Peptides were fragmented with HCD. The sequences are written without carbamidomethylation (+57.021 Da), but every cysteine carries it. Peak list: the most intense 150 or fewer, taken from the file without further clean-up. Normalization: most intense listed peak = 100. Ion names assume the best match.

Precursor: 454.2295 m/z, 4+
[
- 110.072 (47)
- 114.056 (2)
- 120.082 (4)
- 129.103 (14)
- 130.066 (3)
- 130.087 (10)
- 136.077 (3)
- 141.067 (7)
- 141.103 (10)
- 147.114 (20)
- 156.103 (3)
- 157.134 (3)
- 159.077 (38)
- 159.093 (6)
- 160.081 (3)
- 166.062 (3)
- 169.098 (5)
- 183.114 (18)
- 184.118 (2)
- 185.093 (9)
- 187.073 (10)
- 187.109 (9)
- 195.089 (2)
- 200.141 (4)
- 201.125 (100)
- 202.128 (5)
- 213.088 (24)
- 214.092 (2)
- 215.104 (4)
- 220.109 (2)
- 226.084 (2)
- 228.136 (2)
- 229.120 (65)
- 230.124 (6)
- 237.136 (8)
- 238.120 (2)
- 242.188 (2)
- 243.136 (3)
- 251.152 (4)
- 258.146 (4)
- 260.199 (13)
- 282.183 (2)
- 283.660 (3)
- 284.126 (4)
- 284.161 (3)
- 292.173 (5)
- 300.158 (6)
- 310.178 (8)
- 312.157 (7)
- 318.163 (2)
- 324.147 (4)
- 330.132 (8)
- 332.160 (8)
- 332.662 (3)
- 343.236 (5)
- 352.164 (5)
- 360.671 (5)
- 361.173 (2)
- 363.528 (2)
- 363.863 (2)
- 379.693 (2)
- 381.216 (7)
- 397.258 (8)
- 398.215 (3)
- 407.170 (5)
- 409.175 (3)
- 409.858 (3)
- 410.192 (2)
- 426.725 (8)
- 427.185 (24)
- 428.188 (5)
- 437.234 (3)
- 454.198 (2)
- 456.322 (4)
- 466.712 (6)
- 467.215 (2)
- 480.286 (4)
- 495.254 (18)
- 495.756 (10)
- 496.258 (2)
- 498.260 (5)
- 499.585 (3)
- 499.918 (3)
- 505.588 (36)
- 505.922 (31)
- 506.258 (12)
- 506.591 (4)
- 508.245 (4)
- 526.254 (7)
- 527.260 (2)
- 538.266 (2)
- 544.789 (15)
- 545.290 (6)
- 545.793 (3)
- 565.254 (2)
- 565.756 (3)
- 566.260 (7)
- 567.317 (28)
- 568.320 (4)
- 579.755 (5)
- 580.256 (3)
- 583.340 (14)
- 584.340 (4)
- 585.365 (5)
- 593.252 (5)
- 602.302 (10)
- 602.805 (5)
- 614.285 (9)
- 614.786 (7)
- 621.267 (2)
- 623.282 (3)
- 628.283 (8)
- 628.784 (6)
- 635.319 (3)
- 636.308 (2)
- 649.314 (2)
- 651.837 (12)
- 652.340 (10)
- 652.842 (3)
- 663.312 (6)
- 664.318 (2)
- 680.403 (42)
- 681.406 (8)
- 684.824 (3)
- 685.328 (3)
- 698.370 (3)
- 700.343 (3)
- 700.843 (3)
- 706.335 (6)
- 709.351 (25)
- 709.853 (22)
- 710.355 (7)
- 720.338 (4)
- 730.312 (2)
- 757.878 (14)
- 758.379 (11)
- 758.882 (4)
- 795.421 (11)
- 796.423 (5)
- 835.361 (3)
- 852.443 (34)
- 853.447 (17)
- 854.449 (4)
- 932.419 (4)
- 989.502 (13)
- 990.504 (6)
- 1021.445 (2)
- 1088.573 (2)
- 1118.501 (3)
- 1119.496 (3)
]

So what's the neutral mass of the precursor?
It comes to 1812.889 Da, via (m/z − 1.00728) × 4.

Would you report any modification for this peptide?
The answer is no.

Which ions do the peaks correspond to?
147.11 is y1, 260.20 is y2, 397.26 is y3, 583.34 is y4, 292.17 is y4^2, 698.37 is y5, 795.42 is y6, 398.22 is y6^2, 852.44 is y7, 426.73 is y7^2, 989.50 is y8, 495.25 is y8^2, 1088.57 is y9, 544.79 is y9^2, 363.53 is y9^3, 602.30 is y10^2, 651.84 is y11^2, 709.35 is y12^2, 757.88 is y13^2, 505.59 is y13^3, 229.12 is b2, 300.16 is b3, 129.10 is y1-H2O, 130.09 is y1-NH3, 242.19 is y2-H2O, 283.66 is y4-NH3^2, 700.34 is y12-H2O^2, 201.13 is a2, 141.10 is int. AP-CO, 159.08 is int. DA-CO, 169.10 is int. AP, 185.09 is int. PD-CO, 187.07 is int. DA, 187.11 is int. DV-CO, 195.09 is int. HG, 213.09 is int. PD, 215.10 is int. DV, 237.14 is int. VH, 251.15 is int. HL, 284.13 is int. DAP, 312.16 is int. PDV, 324.15 is int. WH, 330.13 is int. DVD, 352.16 is int. DVH, 407.17 is int. HGPD, 427.19 is int. PDVD, 437.23 is int. WHL, 526.25 is int. PDVDV, 649.31 is int. PDWHL, 663.31 is int. PDVDVH, 110.07 is imm H, 159.09 is imm W, 160.08 is int. DA-CO 13C, 202.13 is a2 13C, 214.09 is int. PD 13C, 230.12 is b2 13C, 363.86 is y9^3 13C, 428.19 is int. PDVD 13C, 495.76 is y8^2 13C, 496.26 is y8^2 13C2, 505.92 is y13^3 13C, 506.26 is y13^3 13C2, 506.59 is y13^3 13C3, 527.26 is int. PDVDV 13C, 545.29 is y9^2 13C, 545.79 is y9^2 13C2, 584.34 is y4 13C, 602.81 is y10^2 13C, 652.34 is y11^2 13C, 652.84 is y11^2 13C2, 664.32 is int. PDVDVH 13C, 700.84 is y12-H2O^2 13C, 709.85 is y12^2 13C, 710.36 is y12^2 13C2, 758.38 is y13^2 13C, 758.88 is y13^2 13C2, 796.42 is y6 13C, 853.45 is y7 13C, 854.45 is y7 13C2, 990.50 is y8 13C

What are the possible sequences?
1. IDAPDVDVHGPDWHLK	very strong, 99%

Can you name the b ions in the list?
b2 and b3.

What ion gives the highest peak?
The ion a2 gives the peak at m/z 201.125; it corresponds to the first 2 residues (ID), charge 1+, minus CO.